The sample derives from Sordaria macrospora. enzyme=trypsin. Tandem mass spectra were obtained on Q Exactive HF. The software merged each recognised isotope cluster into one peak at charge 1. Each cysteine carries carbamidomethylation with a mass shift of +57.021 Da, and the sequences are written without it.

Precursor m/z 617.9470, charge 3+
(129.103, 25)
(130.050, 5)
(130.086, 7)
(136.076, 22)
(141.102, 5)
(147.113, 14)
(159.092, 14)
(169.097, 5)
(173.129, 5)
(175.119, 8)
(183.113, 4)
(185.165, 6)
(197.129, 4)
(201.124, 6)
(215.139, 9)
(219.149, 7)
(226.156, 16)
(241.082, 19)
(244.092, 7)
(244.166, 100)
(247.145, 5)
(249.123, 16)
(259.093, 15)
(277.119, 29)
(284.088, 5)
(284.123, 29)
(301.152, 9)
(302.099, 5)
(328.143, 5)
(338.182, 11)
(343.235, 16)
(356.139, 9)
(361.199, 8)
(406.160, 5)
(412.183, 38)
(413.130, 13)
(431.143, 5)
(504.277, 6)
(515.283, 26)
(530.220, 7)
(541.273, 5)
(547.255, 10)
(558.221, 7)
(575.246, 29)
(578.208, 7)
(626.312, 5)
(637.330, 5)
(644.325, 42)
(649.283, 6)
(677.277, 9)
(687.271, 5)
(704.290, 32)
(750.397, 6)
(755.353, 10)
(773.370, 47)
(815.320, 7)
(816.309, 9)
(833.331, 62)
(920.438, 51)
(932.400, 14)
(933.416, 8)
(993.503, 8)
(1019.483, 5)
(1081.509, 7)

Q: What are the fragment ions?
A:
mz,ion
147.11,y1 +K
244.17,y2 +P
343.24,y3 +V
515.28,y5 +GD
644.33,y6 +E
773.37,y7 +E
920.44,y8 +F
169.10,b2 +PA
284.12,b3 +D
412.18,b4 +Q
575.25,b5 +Y
704.29,b6 +E
833.33,b7 +E
932.40,b8 +V
129.10,y1-H2O
130.09,y1-NH3
226.16,y2-H2O
626.31,y6-H2O
755.35,y7-H2O
558.22,b5-NH3
815.32,b7-H2O
816.31,b7-NH3
141.10,a2
547.26,a5
197.13,int(VP)
219.15,int(VF-CO)
241.08,int(EE-H2O)
244.09,int(DQ)
247.15,int(VF)
249.12,int(FE-CO)
259.09,int(EE)
277.12,int(FE)
284.09,int(EGD-H2O)
302.10,int(EGD)
406.16,int(FEE)
431.14,int(EEGD)
136.08,Y immonium

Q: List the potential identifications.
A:
* PADQYEEVFEEGDVPK [near certain, 99%]